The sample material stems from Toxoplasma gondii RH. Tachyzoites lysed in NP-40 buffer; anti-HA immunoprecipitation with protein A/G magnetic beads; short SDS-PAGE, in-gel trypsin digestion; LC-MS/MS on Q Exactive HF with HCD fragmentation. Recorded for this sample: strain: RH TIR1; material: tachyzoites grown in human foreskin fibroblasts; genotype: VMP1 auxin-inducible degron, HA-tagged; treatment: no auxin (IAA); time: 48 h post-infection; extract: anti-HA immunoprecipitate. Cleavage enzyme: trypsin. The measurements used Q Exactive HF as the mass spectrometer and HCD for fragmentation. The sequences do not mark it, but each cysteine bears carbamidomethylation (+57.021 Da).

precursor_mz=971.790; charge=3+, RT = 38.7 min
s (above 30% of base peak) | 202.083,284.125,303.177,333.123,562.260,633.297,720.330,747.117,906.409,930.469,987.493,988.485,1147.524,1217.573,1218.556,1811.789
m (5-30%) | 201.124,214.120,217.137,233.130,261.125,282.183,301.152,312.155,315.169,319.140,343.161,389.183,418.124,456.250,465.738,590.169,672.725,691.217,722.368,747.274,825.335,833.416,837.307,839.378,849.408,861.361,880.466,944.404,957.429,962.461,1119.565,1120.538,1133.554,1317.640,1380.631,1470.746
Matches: {"SNMWENVLKPGEYFACGPLSASGDGAR": 0.90}
Mods: only the fixed ones | Theoretical neutral mass: 2912.3222 Da | Bonds covered: 14 of 26 | Order taken from the database: S1-N2, W4-E5, N6-V7, L8-K9, P10-F14, S22-D24, G25-R27
What each peak is:
* 303.177 = y3
* 562.260 = y6
* 633.297 = y7
* 720.330 = y8
* 833.416 = y9
* 930.469 = y10
* 465.738 = y10++
* 987.493 = y11
* 1147.524 = y12
* 1218.556 = y13
* 1811.789 = y18
* 906.409 = y18++
* 1133.554 = y22++
* 202.083 = b2
* 333.123 = b3
* 861.361 = b7
* 957.429 = b8-NH3
* 201.124 = internal LS
* 214.120 = internal NV
* 284.125 = internal PGE
* 343.161 = internal ENV
* 456.250 = internal ENVL